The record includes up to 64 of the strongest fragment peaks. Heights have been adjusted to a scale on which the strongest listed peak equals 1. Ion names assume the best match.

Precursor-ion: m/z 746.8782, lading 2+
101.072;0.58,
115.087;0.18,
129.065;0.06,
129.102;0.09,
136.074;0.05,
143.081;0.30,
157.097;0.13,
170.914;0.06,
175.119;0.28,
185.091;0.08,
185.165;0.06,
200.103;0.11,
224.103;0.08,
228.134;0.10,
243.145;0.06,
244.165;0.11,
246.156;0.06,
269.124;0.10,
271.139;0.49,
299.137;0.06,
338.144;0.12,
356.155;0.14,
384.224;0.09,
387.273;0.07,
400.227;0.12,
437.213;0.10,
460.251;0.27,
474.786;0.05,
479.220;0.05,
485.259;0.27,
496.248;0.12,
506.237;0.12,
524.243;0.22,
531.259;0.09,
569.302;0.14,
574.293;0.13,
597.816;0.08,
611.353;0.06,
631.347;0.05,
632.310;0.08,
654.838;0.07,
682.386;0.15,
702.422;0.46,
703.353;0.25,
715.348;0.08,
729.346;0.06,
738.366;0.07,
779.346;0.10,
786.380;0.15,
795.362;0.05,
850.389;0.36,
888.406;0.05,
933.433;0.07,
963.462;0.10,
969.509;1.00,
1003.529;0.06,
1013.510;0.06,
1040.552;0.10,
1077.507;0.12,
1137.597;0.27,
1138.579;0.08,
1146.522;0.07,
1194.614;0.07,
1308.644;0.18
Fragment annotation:
imm. Q	101.072
a(2)	157.097
y(1)	175.119
b(2)	185.091
b(3)-H2O	224.103
internal-LN	228.134
internal-PGGG	269.124
a(4)	271.139
b(4)	299.137
b(5)-H2O	338.144
b(5)	356.155
internal-PGGGPA	437.213
y(4)	460.251
y(9)^2	485.259
a(7)	496.248
b(7)-H2O	506.237
b(7)	524.243
y(11)^2	569.302
y(5)	574.293
y(12)^2	597.816
y(14)^2	654.838
y(15)^2	703.353
p-NH3^2	738.366
y(9)	969.509
y(10)	1040.552
y(11)	1137.597
y(12)	1194.614
y(14)	1308.644
Candidates, best first:
1) SPGGGPAPGQLNPSTR	99%
Mods: none
Elemental formula: C62H101N21O22
Calculated mass: 1491.7430 Da
Matched intensity: 59%
Backbone bonds with an ion: 9 of 15
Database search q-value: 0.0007

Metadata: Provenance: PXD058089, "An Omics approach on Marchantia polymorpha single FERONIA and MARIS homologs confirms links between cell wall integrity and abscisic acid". The specimen is from Marchantia polymorpha. Sample details: run type: fraction series; material: thallus with rhizoids; pooled conditions: Tak-1, Tak-2, Mpfer-1, Mpmri-1; extract: strong cation exchange fractionation; fraction: SCX fraction 5. Protein cleavage by trypsin. The measurements used Q Exactive Plus as the mass spectrometer and HCD for fragmentation.